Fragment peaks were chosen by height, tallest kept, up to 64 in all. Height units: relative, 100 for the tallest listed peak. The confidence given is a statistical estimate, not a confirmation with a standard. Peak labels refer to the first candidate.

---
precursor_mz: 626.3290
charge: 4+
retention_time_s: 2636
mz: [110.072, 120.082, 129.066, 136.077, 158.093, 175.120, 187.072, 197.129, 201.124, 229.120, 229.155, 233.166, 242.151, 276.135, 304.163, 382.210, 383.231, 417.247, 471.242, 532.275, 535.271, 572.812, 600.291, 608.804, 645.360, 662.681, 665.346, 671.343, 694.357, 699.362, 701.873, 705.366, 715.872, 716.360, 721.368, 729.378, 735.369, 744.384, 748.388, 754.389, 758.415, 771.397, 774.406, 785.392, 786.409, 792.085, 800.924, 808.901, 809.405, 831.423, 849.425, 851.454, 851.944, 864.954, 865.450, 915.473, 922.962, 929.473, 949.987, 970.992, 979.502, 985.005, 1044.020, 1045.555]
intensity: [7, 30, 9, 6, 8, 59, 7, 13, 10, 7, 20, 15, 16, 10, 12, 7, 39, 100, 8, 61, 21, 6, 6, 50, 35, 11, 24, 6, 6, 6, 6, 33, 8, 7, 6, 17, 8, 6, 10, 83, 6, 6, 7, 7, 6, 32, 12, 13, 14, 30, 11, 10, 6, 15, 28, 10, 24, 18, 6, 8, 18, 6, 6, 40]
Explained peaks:
ion	m/z
y(1)+ +R	175.120
y(2)+ +E	304.163
y(3)+ +L	417.247
y(4)+ +D	532.275
y(5)+ +L	645.360
y(6)+ +E	774.406
y(7)+ +G	831.423
y(9)+ +TL	1045.555
y(17)+++	662.681
y(18)+++ +Q	705.366
y(19)+++ +F	754.389
y(20)+++ +L	792.085
b(2)+ +GA	129.066
b(3)+ +L	242.151
b(13)++	729.378
b(16)++ +TLG	864.954
b(17)++ +E	929.473
y(1)-NH3+	158.093
y(17)-NH3++	985.005
internal-AD	187.072
internal-LD-CO	201.124
internal-LD	229.120
internal-FQ	276.135
imm(H)	110.072
imm(F)	120.082
imm(Y)	136.077
b(16)++ M+1	865.450
Ranked matches:
- GALFQAHARYRADTLGELDLER | confident
Mods: none; Formula: C109H172N34O34; Precursor error: +3.7 ppm; Intensity explained: 61%; Order not shown by the fragments: G1-A2, A6-D13, T14-L15

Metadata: This one is from Homo sapiens. The proteins underwent trypsin digestion. The data were collected using HCD fragmentation.